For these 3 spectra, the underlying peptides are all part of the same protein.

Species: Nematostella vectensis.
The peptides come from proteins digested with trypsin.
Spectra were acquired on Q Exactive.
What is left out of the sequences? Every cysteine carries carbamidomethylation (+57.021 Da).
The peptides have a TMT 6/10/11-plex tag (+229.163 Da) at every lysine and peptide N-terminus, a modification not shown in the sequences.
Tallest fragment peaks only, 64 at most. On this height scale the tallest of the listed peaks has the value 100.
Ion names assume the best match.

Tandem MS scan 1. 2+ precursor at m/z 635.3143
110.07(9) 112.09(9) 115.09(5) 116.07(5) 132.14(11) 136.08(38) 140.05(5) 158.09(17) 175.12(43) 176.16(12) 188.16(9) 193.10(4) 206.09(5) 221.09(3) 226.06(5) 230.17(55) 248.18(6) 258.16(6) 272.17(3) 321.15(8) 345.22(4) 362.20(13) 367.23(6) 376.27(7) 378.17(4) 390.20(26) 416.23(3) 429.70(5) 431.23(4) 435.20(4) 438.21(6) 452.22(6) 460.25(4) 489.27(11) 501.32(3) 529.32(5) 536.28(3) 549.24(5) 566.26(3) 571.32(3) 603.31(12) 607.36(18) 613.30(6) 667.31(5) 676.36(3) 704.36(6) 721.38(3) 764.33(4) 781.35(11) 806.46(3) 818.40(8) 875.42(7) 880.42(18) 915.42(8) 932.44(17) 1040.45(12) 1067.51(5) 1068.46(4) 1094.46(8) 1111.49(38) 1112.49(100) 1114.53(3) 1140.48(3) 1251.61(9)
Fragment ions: 175.12 y1 | 452.22 y4 | 566.26 y5 | 667.31 y6 | 781.35 y7 | 880.42 y8 | 390.20 b1 | 489.27 b2 | 603.31 b3 | 704.36 b4 | 818.40 b5 | 875.42 b6 | 932.44 b7 | 158.09 y1-NH3 | 321.15 y2-NH3 | 378.17 y3-NH3 | 435.20 y4-NH3 | 549.24 y5-NH3 | 764.33 y7-NH3 | 915.42 b7-NH3 | 362.20 a1 | 676.36 a4 | 112.09 immonium R-NH3 | 136.08 immonium Y | 230.17 whole tag
Potential peptides:
#1 CVNTNGGYR: 99%

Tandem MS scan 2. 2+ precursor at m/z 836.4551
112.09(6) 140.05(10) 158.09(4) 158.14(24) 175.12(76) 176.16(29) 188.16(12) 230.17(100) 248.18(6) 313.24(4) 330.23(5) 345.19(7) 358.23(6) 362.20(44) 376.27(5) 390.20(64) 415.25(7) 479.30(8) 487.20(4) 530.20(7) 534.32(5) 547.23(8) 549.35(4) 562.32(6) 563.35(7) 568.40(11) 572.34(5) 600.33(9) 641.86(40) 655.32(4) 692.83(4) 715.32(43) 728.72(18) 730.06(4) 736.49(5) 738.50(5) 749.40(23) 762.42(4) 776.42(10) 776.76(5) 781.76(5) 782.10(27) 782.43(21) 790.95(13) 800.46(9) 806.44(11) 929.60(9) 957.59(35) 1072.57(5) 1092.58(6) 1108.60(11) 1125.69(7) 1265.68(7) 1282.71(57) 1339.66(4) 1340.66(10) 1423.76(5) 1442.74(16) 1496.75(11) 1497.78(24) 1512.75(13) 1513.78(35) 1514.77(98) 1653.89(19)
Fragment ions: 175.12 y1 | 547.23 y4 | 715.32 y6 | 1072.57 y7 | 1282.71 y9 | 641.86 y9²⁺ | 390.20 b1 | 600.33 b3 | 957.59 b4 | 1125.69 b6 | 1497.78 b9 | 749.40 b9²⁺ | 158.09 y1-NH3 | 530.20 y4-NH3 | 1265.68 y9-NH3 | 362.20 a1 | 572.34 a3 | 929.60 a4 | 568.40 PLK internal | 736.49 PLKPA internal | 112.09 immonium R-NH3 | 230.17 whole tag
Potential peptides:
#1 CPLKPAPCDR: 99%

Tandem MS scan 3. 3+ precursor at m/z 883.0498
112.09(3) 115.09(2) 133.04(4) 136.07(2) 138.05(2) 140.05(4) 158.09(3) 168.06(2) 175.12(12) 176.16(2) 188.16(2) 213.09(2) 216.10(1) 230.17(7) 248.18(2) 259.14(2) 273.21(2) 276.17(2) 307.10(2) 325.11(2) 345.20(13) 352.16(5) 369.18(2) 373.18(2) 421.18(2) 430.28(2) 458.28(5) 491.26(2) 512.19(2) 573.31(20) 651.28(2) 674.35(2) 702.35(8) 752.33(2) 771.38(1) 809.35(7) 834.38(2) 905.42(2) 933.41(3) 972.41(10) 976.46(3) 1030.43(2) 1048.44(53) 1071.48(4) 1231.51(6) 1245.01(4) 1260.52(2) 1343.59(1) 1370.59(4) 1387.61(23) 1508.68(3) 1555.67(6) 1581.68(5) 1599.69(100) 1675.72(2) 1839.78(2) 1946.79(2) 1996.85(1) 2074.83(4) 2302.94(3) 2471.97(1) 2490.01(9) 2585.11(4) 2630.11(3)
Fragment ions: 175.12 y1 | 276.17 y2 | 491.26 y4 | 651.28 y5 | 752.33 y6 | 809.35 y7 | 972.41 y8 | 1071.48 y9 | 1231.51 y10 | 1387.61 y11 | 1599.69 y13 | 2074.83 y17 | 2302.94 y19 | 345.20 b1 | 458.28 b2 | 573.31 b3 | 702.35 b4 | 933.41 b6 | 1048.44 b7 | 1260.52 b9 | 1675.72 b12 | 1996.85 b15 | 158.09 y1-NH3 | 259.14 y2-NH3 | 373.18 y3-NH3 | 1370.59 y11-NH3 | 1581.68 y13-H2O | 1030.43 b7-H2O | 430.28 a2 | 674.35 a4 | 905.42 a6 | 213.09 DP internal | 216.10 TN internal | 369.18 PDR internal | 112.09 immonium R-NH3 | 133.04 immonium C(cam) | 136.07 immonium Y | 230.17 whole tag
Potential peptides:
#1 DIDECADPDRCVYGTCTNTR: 99%

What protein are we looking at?
Uncharacterized protein (NEMVEDRAFT_v1g11770, A7SBY8).

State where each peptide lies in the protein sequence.
CPLKPAPCDR (41-50), CVNTNGGYR (79-87), DIDECADPDRCVYGTCTNTR (438-457).

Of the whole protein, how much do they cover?
The peptides include 39 of the 467 residues of the protein (8%).